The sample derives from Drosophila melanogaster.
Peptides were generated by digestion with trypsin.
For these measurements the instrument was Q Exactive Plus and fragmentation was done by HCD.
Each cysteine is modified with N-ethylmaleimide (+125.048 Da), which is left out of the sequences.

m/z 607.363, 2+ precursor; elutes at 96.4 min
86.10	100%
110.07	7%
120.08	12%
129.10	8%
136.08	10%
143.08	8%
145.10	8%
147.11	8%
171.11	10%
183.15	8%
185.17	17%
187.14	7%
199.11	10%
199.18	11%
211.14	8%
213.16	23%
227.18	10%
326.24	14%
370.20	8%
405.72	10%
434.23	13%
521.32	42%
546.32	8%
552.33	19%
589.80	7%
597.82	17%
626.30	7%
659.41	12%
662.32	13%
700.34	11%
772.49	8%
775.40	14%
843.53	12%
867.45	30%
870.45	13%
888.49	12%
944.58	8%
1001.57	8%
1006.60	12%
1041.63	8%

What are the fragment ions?
- 147.11: y1
- 546.32: y5
- 659.41: y6
- 772.49: y7
- 843.53: y8
- 944.58: y9
- 1041.63: y10
- 521.32: y10^2
- 129.10: y1-18
- 145.10: a2
- 86.10: L/I immonium

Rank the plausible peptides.
ATPTAILANTLK
Reliability: firm, 99%
Also possible: none close

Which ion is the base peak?
m/z 86.10 is identified as L/I immonium, representing the immonium ion of leucine or isoleucine.